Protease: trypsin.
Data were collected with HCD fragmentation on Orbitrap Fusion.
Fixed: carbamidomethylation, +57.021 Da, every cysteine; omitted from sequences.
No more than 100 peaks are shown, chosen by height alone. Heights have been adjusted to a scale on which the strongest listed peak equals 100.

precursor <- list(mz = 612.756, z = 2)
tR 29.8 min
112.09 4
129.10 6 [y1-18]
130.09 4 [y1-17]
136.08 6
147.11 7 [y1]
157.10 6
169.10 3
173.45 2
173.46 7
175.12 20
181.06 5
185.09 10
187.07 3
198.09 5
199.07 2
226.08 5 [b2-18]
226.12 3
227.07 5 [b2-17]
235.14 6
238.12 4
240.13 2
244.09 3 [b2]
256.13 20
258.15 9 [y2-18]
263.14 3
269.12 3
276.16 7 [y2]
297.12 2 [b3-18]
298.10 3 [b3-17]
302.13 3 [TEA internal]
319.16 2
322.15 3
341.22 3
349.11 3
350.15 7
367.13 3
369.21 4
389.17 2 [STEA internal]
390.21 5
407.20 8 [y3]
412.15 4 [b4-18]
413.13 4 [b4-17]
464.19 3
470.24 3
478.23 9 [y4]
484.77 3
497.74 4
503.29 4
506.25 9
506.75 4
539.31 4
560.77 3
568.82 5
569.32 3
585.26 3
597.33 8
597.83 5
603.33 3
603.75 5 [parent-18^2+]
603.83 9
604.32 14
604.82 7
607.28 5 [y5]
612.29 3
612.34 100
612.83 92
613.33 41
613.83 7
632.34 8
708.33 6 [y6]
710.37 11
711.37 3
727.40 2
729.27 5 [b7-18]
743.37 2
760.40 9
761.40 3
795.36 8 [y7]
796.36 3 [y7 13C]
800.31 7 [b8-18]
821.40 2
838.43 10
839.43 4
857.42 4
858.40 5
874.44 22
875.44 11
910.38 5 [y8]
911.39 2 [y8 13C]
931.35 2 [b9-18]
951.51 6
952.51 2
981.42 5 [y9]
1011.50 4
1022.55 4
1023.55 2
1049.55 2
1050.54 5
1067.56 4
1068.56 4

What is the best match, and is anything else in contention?
1. QDADSTEAMEK	almost certain
Likely interfering peptide: SPALQGNPQRR/2 at m/z 612.33, with y1 175.12, b2 185.09, b3 256.13, b4 369.21, y6 727.40, b10 1049.55